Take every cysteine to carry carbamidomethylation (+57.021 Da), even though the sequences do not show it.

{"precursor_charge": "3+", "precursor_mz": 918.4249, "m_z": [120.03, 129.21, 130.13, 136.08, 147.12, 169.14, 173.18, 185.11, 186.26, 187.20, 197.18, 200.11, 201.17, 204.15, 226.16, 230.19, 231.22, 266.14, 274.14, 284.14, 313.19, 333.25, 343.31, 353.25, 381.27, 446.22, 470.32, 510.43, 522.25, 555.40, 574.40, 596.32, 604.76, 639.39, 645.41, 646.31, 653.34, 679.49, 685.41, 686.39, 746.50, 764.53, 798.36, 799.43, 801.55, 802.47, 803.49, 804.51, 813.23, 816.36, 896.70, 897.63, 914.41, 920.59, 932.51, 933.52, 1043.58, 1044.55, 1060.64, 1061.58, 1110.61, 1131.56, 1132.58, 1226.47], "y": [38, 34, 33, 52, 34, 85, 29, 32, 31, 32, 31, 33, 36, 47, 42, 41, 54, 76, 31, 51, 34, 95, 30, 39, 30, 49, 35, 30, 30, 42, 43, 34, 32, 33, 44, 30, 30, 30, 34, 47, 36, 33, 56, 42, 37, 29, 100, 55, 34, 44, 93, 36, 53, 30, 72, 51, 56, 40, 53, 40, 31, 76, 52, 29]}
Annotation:
ion	m/z
y1	147.12
y2	333.25
y3	446.22
y4	574.40
y5	645.41
y6	746.50
y7	803.49
y8	932.51
y9	1060.64
y10	1131.56
y14^2	764.53
y17^2	920.59
b7	813.23
b8	914.41
b11	1226.47
b8-H3PO4	816.36
b6 or b12-H2O^2	653.34
imm F	120.03
y7+i	804.51
y8+i	933.52
y9+i	1061.58
y10+i	1132.58
Possible identities: {"S[Phospho]PSGPFCTPQSPVSLAQEGTAQIWK": "45%", "SPS[Phospho]GPFCTPQSPVSLAQEGTAQIWK": "40%", "SPSGPFCT[Phospho]PQSPVSLAQEGTAQIWK": "10%"}
The peaks do not settle the modification site.
Source protein: Regulator of G-protein signaling 12 (RGS12, O14924)

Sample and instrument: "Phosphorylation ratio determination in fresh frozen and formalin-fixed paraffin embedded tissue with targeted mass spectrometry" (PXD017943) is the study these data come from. The sample was taken from Homo sapiens. Sample conditions: material: fresh frozen brain tissue; clinical group: normal brain. These spectra were measured on Orbitrap Fusion Lumos. Fragment m/z values are accurate only to about 0.5.